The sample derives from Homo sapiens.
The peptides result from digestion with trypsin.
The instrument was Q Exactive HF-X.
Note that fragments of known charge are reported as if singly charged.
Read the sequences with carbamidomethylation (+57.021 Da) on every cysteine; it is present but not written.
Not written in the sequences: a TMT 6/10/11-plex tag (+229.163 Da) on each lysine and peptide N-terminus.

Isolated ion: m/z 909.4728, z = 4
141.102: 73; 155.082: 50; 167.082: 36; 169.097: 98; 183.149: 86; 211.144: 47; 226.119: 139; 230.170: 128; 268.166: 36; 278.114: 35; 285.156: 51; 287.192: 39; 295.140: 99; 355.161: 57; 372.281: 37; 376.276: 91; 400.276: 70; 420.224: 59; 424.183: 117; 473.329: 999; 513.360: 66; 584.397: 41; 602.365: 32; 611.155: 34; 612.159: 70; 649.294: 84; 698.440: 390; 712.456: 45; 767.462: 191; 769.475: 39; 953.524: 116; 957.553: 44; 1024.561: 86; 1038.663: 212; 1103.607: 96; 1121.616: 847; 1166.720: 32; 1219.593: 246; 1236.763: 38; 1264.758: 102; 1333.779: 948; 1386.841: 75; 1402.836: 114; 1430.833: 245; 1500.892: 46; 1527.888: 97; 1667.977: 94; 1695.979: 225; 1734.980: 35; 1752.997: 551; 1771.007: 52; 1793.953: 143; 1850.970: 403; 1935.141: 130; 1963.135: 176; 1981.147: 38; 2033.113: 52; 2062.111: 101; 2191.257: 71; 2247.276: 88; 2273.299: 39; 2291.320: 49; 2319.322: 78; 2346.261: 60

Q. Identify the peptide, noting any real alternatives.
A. GLLAQGLRPES[+79.9663]PPPAGPLLNGAPAGES[+79.9663]PQPK 99%

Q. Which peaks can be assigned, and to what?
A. 473.329 is y2, 1333.779 is b11-H3PO4, 1121.616 is y9-H3PO4, 1752.997 is b16-H3PO4, 1850.970 is b16, 698.440 is y4, 1219.593 is y9, 1430.833 is b12-H3PO4, 1695.979 is b15-H3PO4, 1038.663 is b8, 767.462 is y5-H3PO4, 1963.135 is b18-H3PO4, 1793.953 is b15, 226.119 is internal-PQ, 230.170 is whole tag, 953.524 is y7-H3PO4, 1264.758 is b10, 169.097 is internal-PA, 1527.888 is b13-H3PO4, 376.276 is y1, 2247.276 is b21-H3PO4, 183.149 is internal-PL-CO, 1024.561 is y8-H3PO4, 141.102 is internal-PA-CO, 400.276 is b2, 513.360 is b3, 420.224 is internal-PPPAG, 355.161 is internal-PAGE, 285.156 is internal-LNG, 155.082 is internal-GP, 211.144 is internal-PL, 712.456 is b5, 584.397 is b4, 769.475 is b6, 287.192 is b1, 1236.763 is a10, 372.281 is a2, 268.166 is internal-GPL

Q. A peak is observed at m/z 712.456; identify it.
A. Assignment for m/z 712.456: b5, i.e. the first 5 residues (GLLAQ), charge 1+.